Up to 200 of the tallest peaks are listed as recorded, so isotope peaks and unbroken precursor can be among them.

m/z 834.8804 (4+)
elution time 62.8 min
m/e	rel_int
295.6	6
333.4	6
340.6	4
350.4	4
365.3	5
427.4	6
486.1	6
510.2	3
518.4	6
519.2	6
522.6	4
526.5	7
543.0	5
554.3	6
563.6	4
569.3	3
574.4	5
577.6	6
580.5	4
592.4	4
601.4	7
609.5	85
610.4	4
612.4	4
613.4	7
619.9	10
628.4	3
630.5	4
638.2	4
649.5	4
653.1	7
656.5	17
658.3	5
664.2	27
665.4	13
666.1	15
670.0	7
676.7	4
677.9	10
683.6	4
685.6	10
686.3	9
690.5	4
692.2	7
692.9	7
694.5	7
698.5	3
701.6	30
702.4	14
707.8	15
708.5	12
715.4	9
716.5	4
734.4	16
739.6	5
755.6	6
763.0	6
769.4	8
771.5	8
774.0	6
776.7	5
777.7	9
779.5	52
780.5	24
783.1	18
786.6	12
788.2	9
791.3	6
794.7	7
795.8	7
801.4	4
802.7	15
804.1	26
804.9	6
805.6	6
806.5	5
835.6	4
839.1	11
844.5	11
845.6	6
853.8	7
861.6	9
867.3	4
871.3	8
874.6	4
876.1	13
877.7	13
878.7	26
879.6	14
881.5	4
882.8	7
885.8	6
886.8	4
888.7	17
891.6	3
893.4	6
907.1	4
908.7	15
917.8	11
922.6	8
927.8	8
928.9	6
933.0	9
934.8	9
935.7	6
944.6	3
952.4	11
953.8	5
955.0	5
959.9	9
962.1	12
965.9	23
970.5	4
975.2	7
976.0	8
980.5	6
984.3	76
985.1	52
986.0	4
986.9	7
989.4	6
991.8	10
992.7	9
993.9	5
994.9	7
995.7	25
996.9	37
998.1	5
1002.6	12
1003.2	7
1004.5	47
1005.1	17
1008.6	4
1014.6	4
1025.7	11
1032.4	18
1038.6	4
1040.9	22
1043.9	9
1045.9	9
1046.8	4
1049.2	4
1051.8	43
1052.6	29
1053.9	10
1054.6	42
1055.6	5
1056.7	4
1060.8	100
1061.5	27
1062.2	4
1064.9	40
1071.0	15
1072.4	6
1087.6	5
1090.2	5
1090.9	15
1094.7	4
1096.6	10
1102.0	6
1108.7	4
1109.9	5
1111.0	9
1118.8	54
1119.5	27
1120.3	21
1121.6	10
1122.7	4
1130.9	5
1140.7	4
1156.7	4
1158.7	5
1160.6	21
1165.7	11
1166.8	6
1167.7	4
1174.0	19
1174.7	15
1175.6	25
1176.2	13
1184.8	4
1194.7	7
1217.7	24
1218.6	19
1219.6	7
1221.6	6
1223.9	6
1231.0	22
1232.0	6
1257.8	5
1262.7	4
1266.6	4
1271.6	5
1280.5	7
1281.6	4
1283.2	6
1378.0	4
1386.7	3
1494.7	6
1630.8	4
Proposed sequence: QDSLSSQNQLGVLPLSWDIPELVNM(+15.99)GQWK and a calcium ion in place of two protons (+37.947 Da), position not fixed by the fragments, 40% or other, 60%
Marked peaks: 518.4 = y4, 609.5 = y10++, 666.1 = y11++, 734.4 = b14++, 779.5 = y6, 780.5 = y6 M+1, 861.6 = y7-NH3, 878.7 = y7, 879.6 = y7 M+1, 927.8 = b17++, 984.3 = y16++, 991.8 = y8, 1004.5 = b18++, 1040.9 = y17++, 1051.8 = b19-H2O++, 1060.8 = b19++, 1118.8 = y19++, 1158.7 = b11, 1174.0 = b21++, 1175.6 = y20++, 1217.7 = y10, 1218.6 = y10 M+1, 1257.8 = b12

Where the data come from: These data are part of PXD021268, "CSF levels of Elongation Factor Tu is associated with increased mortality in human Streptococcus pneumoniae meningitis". The sample comes from Homo sapiens. Sample conditions: material: cerebrospinal fluid; clinical group: pneumococcal meningitis; time: hospital admission, before antibiotics. Protease used: trypsin. The instrument in this experiment was LTQ Orbitrap; ions were fragmented by CID. Expect fragment mass errors of up to 0.5 m/z.